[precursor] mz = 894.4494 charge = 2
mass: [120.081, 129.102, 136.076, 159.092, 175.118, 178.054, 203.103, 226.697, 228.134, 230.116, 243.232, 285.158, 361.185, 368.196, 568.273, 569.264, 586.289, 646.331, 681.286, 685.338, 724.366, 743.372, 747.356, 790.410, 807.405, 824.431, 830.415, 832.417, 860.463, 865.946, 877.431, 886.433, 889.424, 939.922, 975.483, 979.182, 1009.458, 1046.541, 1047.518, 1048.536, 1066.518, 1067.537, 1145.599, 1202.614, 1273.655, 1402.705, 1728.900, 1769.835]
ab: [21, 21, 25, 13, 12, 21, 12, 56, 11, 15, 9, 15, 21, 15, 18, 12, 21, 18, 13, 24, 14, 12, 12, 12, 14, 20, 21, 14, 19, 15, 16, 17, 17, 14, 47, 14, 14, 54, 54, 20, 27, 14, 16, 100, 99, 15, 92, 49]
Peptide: GVQTEAGVADLTWVGER, probability 0.99
Elemental formula: C77H122N22O27; Calculated mass: 1786.8850 Da; Share of listed intensity explained: 50%; Cleavages seen: 12 of 16; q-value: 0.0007; Measured neutral mass: 1786.884 Da; Specificity: one end was not made by the enzyme
Peak labels: y11 at 1202.614, y12 at 1273.655, y9 at 1046.541, y8 at 975.483, a2 at 129.102, b6 at 586.289, y3 at 361.185, y7 at 860.463, y5 at 646.331, b6-H2O at 568.273, y10 at 1145.599, b3 at 285.158, y13 at 1402.705, internal QT at 230.116, b4-H2O at 368.196, y16++ at 865.946, y15-H2O++ at 807.405, b8-H2O at 724.366, W immonium at 159.092, y14-H2O++ at 743.372, b6-NH3 at 569.264, y1 at 175.118, internal VQ at 228.134

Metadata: Species of origin: Homo sapiens. Recorded for this sample: material: cell lysate immunoprecipitate; genotype: USP20-Flag overexpression; treatment: control IgG pull-down. Peptides were produced with trypsin as the protease. The mass spectrometer was Orbitrap Exploris 480. Peaks come from MaxQuant's processed lists, in which most multiply charged fragments are given as 1+.